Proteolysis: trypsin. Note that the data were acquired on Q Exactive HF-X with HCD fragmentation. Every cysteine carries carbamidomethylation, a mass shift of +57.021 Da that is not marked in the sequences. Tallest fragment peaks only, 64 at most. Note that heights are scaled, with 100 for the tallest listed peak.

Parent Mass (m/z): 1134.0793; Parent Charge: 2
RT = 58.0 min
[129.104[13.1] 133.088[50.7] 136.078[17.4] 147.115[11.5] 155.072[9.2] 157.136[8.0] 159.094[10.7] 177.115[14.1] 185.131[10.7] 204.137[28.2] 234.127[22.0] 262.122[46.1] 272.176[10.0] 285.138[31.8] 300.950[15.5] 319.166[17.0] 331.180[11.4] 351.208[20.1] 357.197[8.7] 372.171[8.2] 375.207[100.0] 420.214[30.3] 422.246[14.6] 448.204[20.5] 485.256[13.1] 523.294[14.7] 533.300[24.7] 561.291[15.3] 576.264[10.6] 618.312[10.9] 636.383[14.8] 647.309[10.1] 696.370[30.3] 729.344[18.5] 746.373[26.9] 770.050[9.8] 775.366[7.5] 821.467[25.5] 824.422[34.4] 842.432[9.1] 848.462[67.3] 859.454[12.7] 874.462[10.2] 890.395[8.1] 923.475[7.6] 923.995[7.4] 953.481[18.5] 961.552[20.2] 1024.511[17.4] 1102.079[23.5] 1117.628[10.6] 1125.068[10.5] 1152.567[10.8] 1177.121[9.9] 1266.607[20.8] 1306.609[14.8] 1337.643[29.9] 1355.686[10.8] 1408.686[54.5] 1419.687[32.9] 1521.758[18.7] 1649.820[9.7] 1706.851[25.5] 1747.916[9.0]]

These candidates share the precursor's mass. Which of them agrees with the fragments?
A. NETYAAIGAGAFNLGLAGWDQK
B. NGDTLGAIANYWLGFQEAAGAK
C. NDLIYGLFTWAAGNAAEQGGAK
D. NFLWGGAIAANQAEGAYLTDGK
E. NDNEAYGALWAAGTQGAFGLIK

D, that is, NFLWGGAIAANQAEGAYLTDGK. b and y ions matched: 1 for A, 1 for B, 1 for C, 21 for D and 1 for E.

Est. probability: 99%
Ions assigned:
147.12 → y1
204.14 → y2
319.17 → y3
420.21 → y4
533.30 → y5
696.37 → y6
824.42 → y8
953.48 → y9
1024.51 → y10
1152.57 → y11
1266.61 → y12
1337.64 → y13
1408.69 → y14
1521.76 → y15
1649.82 → y17
1706.85 → y18
262.12 → b2
375.21 → b3
561.29 → b4
618.31 → b5
746.37 → b7
859.45 → b8
129.10 → y1-H2O
357.20 → b3-H2O
729.34 → b7-NH3
842.43 → b8-NH3
234.13 → a2
1125.07 → precursor-H2O++
157.14 → int(AI-CO)
185.13 → int(AI)
372.17 → int(WGGA)
136.08 → immonium Y
159.09 → immonium W